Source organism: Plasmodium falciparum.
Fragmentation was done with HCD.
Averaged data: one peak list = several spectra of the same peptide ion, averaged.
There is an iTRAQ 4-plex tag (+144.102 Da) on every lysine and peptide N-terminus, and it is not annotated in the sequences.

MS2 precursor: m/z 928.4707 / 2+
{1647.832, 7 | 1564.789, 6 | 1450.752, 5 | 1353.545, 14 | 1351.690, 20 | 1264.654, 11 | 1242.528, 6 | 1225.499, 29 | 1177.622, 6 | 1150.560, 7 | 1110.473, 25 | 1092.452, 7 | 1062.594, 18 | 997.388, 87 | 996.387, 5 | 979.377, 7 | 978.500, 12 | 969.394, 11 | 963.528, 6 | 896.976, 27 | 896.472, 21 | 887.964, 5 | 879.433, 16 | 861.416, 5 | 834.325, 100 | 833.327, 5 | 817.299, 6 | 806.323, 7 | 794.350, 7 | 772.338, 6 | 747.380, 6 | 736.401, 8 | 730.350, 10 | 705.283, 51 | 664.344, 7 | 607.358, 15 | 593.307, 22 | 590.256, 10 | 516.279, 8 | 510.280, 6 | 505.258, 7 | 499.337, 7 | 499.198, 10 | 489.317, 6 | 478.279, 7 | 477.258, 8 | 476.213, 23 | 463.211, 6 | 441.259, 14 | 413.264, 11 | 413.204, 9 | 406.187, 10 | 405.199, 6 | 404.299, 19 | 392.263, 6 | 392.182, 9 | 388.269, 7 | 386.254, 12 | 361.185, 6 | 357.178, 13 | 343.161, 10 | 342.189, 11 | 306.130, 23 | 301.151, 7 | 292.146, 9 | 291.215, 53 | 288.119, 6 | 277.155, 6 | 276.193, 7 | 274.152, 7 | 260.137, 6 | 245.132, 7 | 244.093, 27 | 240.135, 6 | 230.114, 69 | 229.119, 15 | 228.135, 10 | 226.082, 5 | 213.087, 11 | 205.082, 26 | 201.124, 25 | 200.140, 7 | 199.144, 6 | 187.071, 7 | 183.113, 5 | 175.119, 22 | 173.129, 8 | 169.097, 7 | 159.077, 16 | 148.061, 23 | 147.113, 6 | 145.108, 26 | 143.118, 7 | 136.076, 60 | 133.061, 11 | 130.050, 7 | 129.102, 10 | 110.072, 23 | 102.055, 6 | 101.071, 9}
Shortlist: {"M[+15.9949]NVSSDVNIESFVVR": 0.90}
Modified residues: oxidation on M1
Molecular formula: C76[13C]3H130N21[15N]O27S
Backbone bonds with an ion: 10 of 14
Residues the ladder does not order: N8-I9, S11-V14
Assigned peaks: Imm-E (102.055) | intact tag (145.108) | y1 (175.119) | b1 (292.146) | b2-CH4SO (342.189) | b2 (406.187) | b3-CH4SO (441.259) | a3 (477.258) | b3 (505.258) | y5 (607.358) | b6-CH4SO (730.350) | y6 (736.401) | b6 (794.350) | parent-CH4SO^2 (896.472) | parent-CH4SO^2 M+1 (896.976) | y8 (963.528) | y9 (1062.594) | y10 (1177.622) | y11 (1264.654) | y12 (1351.690) | y13 (1450.752) | y14 (1564.789)